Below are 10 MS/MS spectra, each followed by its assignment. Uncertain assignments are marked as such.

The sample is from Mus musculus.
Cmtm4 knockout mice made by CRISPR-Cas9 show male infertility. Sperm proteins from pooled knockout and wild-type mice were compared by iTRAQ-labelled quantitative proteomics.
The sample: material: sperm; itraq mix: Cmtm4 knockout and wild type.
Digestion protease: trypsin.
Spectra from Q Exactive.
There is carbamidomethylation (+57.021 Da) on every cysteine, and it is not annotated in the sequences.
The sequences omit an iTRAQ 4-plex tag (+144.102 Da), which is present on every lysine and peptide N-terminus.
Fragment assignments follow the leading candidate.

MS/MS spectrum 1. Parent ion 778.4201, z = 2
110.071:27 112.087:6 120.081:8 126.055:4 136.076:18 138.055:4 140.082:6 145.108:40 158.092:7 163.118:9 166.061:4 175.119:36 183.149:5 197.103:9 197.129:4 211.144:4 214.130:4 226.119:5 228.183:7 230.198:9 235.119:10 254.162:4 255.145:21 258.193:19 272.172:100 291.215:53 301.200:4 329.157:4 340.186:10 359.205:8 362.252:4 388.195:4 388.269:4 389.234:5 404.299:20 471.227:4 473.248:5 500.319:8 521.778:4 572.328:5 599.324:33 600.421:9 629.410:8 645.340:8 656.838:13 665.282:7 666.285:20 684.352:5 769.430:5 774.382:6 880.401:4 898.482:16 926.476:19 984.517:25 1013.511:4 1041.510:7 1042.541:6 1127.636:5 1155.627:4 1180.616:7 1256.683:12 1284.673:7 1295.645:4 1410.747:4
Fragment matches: 175.119 -> y1+ +R | 272.172 -> y2+ +P | 645.340 -> y5+ +MIE | 774.382 -> y6+ +E | 984.517 -> y8+ +PL | 599.324 -> y10++ +GR | 656.838 -> y11++ +N(deam) | 359.205 -> b2+ +VN(deam) | 572.328 -> b4+ +GR | 1042.541 -> b8+ | 521.778 -> b8++ | 1155.627 -> b9+ +I | 1284.673 -> b10+ +E | 158.092 -> y1-NH3+ | 254.162 -> y2-H2O+ | 255.145 -> y2-NH3+ | 1180.616 -> y10-NH3+ | 1295.645 -> y11-NH3+ | 1127.636 -> a9+ | 1256.683 -> a10+ | 329.157 -> N(deam)GR internal | 340.186 -> PLE internal | 471.227 -> PLEM internal | 112.087 -> Imm-R-NH3 | 145.108 -> intact tag
First choice: VN(deam)GRPLEMIEPR (99%)

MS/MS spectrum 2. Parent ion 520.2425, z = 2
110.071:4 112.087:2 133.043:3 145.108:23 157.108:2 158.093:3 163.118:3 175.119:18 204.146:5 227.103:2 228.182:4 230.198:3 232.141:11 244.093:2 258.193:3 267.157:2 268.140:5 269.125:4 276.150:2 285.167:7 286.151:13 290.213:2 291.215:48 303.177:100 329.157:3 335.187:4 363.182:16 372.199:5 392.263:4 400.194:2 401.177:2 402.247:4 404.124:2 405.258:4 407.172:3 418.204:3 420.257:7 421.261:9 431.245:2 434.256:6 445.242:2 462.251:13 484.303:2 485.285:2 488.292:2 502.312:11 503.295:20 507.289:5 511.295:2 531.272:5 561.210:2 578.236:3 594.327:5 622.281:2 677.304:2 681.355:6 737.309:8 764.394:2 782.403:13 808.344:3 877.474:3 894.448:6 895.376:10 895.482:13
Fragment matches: 175.119 -> y1+ +R | 303.177 -> y2+ +Q | 418.204 -> y3+ +N(deam) | 578.236 -> y4+ +C | 677.304 -> y5+ +V | 808.344 -> y6+ +M | 232.141 -> b1+ +S | 363.182 -> b2+ +M | 462.251 -> b3+ +V | 622.281 -> b4+ +C | 737.309 -> b5+ +N(deam) | 157.108 -> y1-H2O+ | 158.093 -> y1-NH3+ | 285.167 -> y2-H2O+ | 286.151 -> y2-NH3+ | 400.194 -> y3-H2O+ | 401.177 -> y3-NH3+ | 561.210 -> y4-NH3+ | 204.146 -> a1+ | 335.187 -> a2+ | 434.256 -> a3+ | 244.093 -> N(deam)Q internal | 404.124 -> CN(deam)Q internal | 112.087 -> Imm-R-NH3 | 133.043 -> Imm-C(cam) | 145.108 -> intact tag
First choice: SMVCN(deam)QR (99%)

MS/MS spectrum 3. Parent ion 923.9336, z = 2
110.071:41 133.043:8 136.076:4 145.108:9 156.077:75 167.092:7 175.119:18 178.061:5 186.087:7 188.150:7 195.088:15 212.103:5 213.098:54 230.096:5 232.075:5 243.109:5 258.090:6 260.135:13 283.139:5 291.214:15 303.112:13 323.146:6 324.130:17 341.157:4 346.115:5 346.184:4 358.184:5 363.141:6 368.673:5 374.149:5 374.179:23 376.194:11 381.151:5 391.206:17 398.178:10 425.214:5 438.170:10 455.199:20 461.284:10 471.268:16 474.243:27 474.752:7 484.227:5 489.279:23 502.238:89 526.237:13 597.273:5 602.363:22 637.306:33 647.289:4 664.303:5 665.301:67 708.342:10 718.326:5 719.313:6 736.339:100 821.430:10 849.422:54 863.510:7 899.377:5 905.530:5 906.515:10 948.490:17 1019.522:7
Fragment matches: 156.077 -> y1+ +H | 213.098 -> y2+ +G | 341.157 -> y3+ +Q | 398.178 -> y4+ +G | 455.199 -> y5+ +G | 526.237 -> y6+ +A | 597.273 -> y7+ +A | 899.377 -> y10+ +AAC | 260.135 -> b1+ +D | 374.179 -> b3+ +GG | 502.238 -> b4+ +Q | 665.301 -> b5+ +Y | 736.339 -> b6+ +A | 849.422 -> b7+ +L | 948.490 -> b8+ +V | 1019.522 -> b9+ +A | 195.088 -> y2-H2O+ | 323.146 -> y3-H2O+ | 324.130 -> y3-NH3+ | 381.151 -> y4-NH3+ | 438.170 -> y5-NH3+ | 484.227 -> b4-H2O+ | 647.289 -> b5-H2O+ | 718.326 -> b6-H2O+ | 719.313 -> b6-NH3+ | 346.184 -> a3+ | 474.243 -> a4+ | 637.306 -> a5+ | 708.342 -> a6+ | 821.430 -> a7+ | 186.087 -> GQ internal | 232.075 -> AC internal | 243.109 -> GGQ internal | 303.112 -> AAC internal | 374.149 -> AACA internal | 110.071 -> Imm-H | 133.043 -> Imm-C(cam) | 136.076 -> Imm-Y | 145.108 -> intact tag
First choice: DGGQYALVAACAAGGQGH (99%)

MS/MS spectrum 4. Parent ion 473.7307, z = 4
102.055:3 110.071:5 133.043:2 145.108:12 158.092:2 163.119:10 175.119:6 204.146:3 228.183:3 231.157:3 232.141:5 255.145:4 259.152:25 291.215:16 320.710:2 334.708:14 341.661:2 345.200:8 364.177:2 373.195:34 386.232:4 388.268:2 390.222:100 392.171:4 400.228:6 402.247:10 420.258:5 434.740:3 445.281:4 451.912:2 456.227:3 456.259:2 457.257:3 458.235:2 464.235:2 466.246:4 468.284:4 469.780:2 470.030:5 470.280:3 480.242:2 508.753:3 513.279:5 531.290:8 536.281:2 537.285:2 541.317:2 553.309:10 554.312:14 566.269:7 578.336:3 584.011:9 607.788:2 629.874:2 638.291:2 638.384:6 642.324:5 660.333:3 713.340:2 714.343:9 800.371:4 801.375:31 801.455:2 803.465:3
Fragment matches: 291.215 -> y1+ +K | 420.258 -> y2+ +E | 531.290 -> y3+ +E(-h2o) | 660.333 -> y4+ +E | 334.708 -> b3++ +KHN | 400.228 -> b4++ +M | 480.242 -> b5++ +C | 508.753 -> b6++ +G | 566.269 -> b7++ +D | 402.247 -> y2-H2O+ | 513.279 -> y3-H2O+ | 642.324 -> y4-H2O+ | 607.788 -> b8-H2O++ | 102.055 -> Imm-E | 110.071 -> Imm-H | 133.043 -> Imm-C(cam) | 145.108 -> intact tag
First choice: KHNMCGDTEE(-h2o)EK (70%); else KHNMCGDTEEE(-h2o)K (10%); else KHNMCGDT(-h2o)EEEK (5%)
Too few site-determining ions to place the modification firmly.

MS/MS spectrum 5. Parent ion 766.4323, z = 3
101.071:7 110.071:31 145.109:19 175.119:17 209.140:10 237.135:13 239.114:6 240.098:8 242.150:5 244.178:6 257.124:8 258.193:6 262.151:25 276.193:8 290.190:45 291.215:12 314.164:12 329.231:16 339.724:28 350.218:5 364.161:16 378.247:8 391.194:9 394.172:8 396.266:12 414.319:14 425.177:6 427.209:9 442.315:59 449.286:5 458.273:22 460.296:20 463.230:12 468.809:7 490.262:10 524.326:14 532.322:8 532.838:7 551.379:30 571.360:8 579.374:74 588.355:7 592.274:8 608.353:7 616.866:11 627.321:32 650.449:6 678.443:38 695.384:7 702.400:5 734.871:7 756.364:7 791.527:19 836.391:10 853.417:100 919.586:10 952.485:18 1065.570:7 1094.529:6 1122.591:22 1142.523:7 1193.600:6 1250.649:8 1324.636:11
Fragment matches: 175.119 -> y1+ +R | 262.151 -> y2+ +S | 391.194 -> y3+ +E | 490.262 -> y4+ +V | 627.321 -> y5+ +H | 314.164 -> y5++ | 756.364 -> y6+ +E | 853.417 -> y7+ +P | 427.209 -> y7++ | 952.485 -> y8+ +V | 1065.570 -> y9+ +L | 1122.591 -> y10+ +G | 1250.649 -> y11+ +Q | 258.193 -> b1+ +L | 329.231 -> b2+ +A | 442.315 -> b3+ +L | 579.374 -> b4+ +H | 290.190 -> b4++ | 678.443 -> b5+ +V | 339.724 -> b5++ | 791.527 -> b6+ +L | 396.266 -> b6++ | 919.586 -> b7+ +Q | 460.296 -> b7++ | 524.326 -> b8++ +Q | 588.355 -> b9++ +Q | 616.866 -> b10++ +G | 836.391 -> y7-NH3+ | 608.353 -> b10-NH3++ | 414.319 -> a3+ | 551.379 -> a4+ | 650.449 -> a5+ | 209.140 -> HV-CO internal | 237.135 -> HV internal | 242.150 -> LQ internal | 257.124 -> QQ internal | 350.218 -> LHV internal | 364.161 -> PEH internal | 463.230 -> VPEH internal | 592.274 -> PEHVE internal | 101.071 -> Imm-Q | 110.071 -> Imm-H | 145.109 -> intact tag
First choice: LALHVLQQQGLVPEHVESR (99%)

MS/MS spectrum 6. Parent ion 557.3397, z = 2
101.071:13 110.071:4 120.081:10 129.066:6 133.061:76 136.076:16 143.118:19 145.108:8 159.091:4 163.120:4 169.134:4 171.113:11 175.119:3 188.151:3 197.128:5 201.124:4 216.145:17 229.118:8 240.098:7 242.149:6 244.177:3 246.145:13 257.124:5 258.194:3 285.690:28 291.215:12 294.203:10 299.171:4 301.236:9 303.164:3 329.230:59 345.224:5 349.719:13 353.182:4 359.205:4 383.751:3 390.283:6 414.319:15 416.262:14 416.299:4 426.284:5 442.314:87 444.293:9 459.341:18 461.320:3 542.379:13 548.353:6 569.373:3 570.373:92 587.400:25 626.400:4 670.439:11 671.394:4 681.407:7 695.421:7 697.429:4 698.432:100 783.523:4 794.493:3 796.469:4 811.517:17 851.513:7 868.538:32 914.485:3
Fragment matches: 133.061 -> y1+ +N | 246.145 -> y2+ +L | 303.164 -> y3+ +G | 216.145 -> b1+ +A | 329.230 -> b2+ +I | 442.314 -> b3+ +L | 570.373 -> b4+ +Q | 698.432 -> b5+ +Q | 811.517 -> b6+ +L | 868.538 -> b7+ +G | 229.118 -> y2-NH3+ | 681.407 -> b5-NH3+ | 794.493 -> b6-NH3+ | 851.513 -> b7-NH3+ | 188.151 -> a1+ | 301.236 -> a2+ | 414.319 -> a3+ | 542.379 -> a4+ | 670.439 -> a5+ | 783.523 -> a6+ | 143.118 -> LG-CO internal | 171.113 -> LG internal | 242.149 -> LQ internal | 257.124 -> QQ internal | 299.171 -> QLG internal | 101.071 -> Imm-Q | 145.108 -> intact tag
First choice: AILQQLGLN (99%)

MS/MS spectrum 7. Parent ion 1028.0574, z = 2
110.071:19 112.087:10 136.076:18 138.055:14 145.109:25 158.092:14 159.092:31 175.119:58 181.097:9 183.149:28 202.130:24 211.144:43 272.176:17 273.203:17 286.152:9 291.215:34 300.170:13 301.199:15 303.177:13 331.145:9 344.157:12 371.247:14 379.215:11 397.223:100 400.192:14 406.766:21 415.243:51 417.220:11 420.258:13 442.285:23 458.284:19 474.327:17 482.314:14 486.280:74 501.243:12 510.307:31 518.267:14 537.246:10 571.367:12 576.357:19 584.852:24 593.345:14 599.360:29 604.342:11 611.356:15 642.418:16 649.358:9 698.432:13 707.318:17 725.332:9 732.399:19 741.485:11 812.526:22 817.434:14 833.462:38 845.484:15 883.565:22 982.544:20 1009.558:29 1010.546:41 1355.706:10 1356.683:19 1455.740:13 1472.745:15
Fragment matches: 291.215 -> y1+ +K | 420.258 -> y2+ +E | 576.357 -> y3+ +R | 833.462 -> y6+ +AAD | 202.130 -> b1+ +G | 301.199 -> b2+ +V | 415.243 -> b3+ +N | 486.280 -> b4+ +A | 599.360 -> b5+ +I | 698.432 -> b6+ +V | 817.434 -> b14++ | 273.203 -> a2+ | 458.284 -> a4+ | 571.367 -> a5+ | 112.087 -> Imm-R-NH3 | 136.076 -> Imm-Y | 145.109 -> intact tag
First choice: GVNAIVYMIDAADREK as its M+2 isotope (99%)

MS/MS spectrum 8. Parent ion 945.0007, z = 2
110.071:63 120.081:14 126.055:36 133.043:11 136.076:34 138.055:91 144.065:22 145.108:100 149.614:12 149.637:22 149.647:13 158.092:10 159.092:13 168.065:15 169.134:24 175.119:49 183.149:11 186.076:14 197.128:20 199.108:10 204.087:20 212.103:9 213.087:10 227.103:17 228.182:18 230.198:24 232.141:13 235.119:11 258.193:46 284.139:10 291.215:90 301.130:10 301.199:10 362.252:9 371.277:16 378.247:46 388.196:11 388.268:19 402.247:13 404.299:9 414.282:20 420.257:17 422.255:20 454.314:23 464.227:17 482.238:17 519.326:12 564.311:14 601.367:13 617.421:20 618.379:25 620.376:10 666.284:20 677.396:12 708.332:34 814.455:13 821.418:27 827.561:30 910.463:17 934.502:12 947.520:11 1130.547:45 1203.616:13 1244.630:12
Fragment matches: 175.119 -> y1+ +R | 910.463 -> y8+ | 1130.547 -> y10+ +GY | 258.193 -> b1+ +I | 371.277 -> b2+ +L | 601.367 -> b4+ +TE | 158.092 -> y1-NH3+ | 454.314 -> b3-H2O+ | 230.198 -> a1+ | 464.227 -> RGYS internal | 120.081 -> Imm-F | 136.076 -> Imm-Y | 145.108 -> intact tag
First choice: ILTERGYSFVTTAER as its M+2 isotope (65%)

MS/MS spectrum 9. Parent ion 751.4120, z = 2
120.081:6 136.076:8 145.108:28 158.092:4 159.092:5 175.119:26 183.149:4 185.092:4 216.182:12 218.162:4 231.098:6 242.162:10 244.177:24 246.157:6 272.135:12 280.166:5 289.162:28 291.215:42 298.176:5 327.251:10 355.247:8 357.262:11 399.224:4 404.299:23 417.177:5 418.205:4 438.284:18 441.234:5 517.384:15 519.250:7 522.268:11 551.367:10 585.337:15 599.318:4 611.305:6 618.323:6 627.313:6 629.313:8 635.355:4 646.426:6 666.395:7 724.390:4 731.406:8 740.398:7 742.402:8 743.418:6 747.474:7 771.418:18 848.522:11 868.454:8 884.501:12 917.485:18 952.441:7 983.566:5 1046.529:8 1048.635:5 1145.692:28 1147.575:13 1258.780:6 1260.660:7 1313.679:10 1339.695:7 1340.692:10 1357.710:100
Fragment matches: 175.119 -> y1+ +R | 289.162 -> y2+ +N | 418.205 -> y3+ +E | 519.250 -> y4+ +T | 618.323 -> y5+ +V | 731.406 -> y6+ +L | 917.485 -> y7+ +W | 1046.529 -> y8+ +E | 1147.575 -> y9+ +T | 1260.660 -> y10+ +L | 242.162 -> b1+ +P | 355.247 -> b2+ +L | 585.337 -> b4+ +TE | 771.418 -> b5+ +W | 884.501 -> b6+ +L | 983.566 -> b7+ +V | 158.092 -> y1-NH3+ | 272.135 -> y2-NH3+ | 438.284 -> b3-H2O+ | 327.251 -> a2+ | 743.418 -> a5+ | 742.402 -> p-H2O++ | 417.177 -> TEW internal | 159.092 -> Imm-W | 145.108 -> intact tag
First choice: PLTEWLVTENR (99%)

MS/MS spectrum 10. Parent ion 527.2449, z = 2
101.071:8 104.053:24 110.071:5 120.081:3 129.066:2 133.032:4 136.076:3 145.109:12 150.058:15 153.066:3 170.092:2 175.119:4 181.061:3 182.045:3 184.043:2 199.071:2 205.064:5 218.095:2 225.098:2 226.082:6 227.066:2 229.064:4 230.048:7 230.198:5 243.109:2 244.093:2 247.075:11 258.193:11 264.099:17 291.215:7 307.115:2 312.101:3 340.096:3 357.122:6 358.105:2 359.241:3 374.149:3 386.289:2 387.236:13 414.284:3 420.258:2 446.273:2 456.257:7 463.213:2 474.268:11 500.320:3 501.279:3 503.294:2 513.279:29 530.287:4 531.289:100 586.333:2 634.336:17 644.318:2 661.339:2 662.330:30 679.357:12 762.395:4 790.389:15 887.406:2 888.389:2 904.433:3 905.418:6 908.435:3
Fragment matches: 150.058 -> y1+ +M | 264.099 -> y2+ +N | 258.193 -> b1+ +L | 387.236 -> b2+ +E | 474.268 -> b3+ +S | 531.289 -> b4+ +G | 662.330 -> b5+ +M | 790.389 -> b6+ +Q | 904.433 -> b7+ +N | 247.075 -> y2-NH3+ | 374.149 -> y3-H2O+ | 456.257 -> b3-H2O+ | 513.279 -> b4-H2O+ | 644.318 -> b5-H2O+ | 887.406 -> b7-NH3+ | 230.198 -> a1+ | 359.241 -> a2+ | 446.273 -> a3+ | 503.294 -> a4+ | 634.336 -> a5+ | 762.395 -> a6+ | 243.109 -> QN internal | 101.071 -> Imm-Q | 104.053 -> Imm-M | 145.109 -> intact tag
First choice: LESGMQNM (99%)